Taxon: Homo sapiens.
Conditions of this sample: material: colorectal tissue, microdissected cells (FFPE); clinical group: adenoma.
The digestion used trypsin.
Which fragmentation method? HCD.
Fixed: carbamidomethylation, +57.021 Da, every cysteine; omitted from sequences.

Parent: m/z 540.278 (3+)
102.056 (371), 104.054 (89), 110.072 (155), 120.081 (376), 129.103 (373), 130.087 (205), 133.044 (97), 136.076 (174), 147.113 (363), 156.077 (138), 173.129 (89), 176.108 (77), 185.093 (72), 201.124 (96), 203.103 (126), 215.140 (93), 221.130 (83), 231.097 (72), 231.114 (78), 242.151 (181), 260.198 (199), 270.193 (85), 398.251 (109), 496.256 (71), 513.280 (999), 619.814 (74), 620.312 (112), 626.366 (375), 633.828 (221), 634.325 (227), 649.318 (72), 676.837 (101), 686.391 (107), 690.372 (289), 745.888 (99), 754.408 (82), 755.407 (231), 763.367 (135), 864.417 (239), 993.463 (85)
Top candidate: RIQDLETENMELK (almost certain, 99%)
Modified residues: none; Theoretical neutral mass: 1617.8032 Da; Explained intensity: 63%; Cleavages seen: 9 of 12; From protein: PTB domain-containing engulfment adapter protein 1 (GULP1, Q9UBP9); Organism: Homo sapiens
Assigned peaks: 102.056 imm E | 104.054 imm M | 129.103 y1-H2O | 130.087 y1-NH3 | 147.113 y1 | 203.103 int(ET-CO) | 231.097 int(ET) | 242.151 int(IQ) | 260.198 y2 | 270.193 b2 | 398.251 b3 | 496.256 b4-NH3 | 513.280 b4 | 626.366 b5 | 634.325 y5 | 755.407 b6 | 763.367 y6 | 864.417 y7 | 993.463 y8